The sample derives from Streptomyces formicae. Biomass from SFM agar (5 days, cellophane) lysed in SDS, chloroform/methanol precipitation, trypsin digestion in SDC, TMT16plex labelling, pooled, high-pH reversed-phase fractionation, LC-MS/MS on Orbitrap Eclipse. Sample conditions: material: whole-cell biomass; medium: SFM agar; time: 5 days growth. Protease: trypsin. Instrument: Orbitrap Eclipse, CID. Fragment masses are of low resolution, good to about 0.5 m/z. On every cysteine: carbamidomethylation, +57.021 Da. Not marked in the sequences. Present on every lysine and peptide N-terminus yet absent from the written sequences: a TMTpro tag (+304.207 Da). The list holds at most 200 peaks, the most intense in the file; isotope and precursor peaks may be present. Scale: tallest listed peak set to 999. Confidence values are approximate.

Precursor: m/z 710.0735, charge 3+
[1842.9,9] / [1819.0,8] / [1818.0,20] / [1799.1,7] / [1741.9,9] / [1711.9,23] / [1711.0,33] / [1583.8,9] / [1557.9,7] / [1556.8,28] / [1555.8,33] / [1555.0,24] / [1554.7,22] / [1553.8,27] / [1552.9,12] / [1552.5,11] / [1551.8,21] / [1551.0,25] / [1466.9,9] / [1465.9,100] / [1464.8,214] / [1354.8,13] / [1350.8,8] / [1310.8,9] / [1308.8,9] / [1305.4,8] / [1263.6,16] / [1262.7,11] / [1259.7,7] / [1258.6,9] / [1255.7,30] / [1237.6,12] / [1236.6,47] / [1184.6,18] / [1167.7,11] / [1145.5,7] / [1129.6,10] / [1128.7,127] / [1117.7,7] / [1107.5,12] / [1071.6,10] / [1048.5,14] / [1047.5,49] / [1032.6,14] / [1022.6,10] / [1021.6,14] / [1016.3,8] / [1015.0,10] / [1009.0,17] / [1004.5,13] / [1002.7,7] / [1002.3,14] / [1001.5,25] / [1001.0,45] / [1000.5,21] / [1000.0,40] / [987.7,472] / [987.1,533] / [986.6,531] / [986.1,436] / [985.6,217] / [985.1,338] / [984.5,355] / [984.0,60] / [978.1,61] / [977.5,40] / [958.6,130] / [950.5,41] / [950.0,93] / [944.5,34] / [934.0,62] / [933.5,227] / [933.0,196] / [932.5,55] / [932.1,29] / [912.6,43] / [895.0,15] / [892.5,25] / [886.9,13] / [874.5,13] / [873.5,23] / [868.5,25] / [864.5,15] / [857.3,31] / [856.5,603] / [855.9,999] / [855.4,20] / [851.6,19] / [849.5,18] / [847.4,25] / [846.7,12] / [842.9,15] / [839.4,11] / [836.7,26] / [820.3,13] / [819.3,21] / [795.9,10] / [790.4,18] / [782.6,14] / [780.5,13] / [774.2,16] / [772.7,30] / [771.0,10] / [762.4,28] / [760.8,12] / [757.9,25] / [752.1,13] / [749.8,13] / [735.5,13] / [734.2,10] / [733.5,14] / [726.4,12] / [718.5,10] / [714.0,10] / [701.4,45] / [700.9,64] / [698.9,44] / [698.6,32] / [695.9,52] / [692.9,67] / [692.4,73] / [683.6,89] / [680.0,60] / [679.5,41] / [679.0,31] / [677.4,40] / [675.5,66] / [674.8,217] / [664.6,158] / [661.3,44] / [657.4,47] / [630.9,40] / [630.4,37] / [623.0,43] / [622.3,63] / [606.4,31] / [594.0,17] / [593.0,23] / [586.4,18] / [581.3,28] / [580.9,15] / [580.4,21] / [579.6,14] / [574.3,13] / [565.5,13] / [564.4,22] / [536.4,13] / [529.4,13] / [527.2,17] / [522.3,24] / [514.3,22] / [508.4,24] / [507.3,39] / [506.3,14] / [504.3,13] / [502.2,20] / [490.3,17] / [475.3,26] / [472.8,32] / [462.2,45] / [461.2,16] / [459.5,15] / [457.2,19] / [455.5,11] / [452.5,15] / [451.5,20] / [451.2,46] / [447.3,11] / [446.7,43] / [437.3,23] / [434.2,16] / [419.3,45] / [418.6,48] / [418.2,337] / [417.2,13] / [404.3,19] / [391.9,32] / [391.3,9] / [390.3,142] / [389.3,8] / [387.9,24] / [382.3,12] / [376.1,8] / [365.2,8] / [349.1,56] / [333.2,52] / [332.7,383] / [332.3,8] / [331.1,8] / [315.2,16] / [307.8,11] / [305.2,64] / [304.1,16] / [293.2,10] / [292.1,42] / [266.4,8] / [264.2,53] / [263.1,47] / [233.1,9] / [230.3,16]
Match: IPVCVAYEIDGKR (99%)
Formula: C83[13C]14H160N20[15N]4O26S
Theoretical neutral mass: 2127.2007 Da
Precursor mass error: -1.0 ppm
Bond coverage: 7 of 12
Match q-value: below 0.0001
From protein: Adenylosuccinate synthetase (purA, A0A291QCP7)
Location: 340-352
Species: Streptomyces formicae
Precursor neutral mass: 2127.199 Da
Order taken from the database: P2-V3, C4-V5, Y7-E8, G11-R13
Marked peaks: 664.6 -> y(3), 332.7 -> y(3)^2, 892.5 -> y(5), 593.0 -> y(7)^2, 1255.7 -> y(8), 757.9 -> y(10)^2, 1711.0 -> y(12), 855.9 -> y(12)^2, 418.2 -> b(1), 873.5 -> b(5), 944.5 -> b(6), 472.8 -> b(6)^2, 1236.6 -> b(8), 675.5 -> b(9)^2, 1464.8 -> b(10), 762.4 -> y(4)-NH3, 390.3 -> a(1) or y(4)^2, 874.5 -> b(5) M+1, 1237.6 -> b(8) M+1, 1465.9 -> b(10) M+1, 1711.9 -> y(12) M+1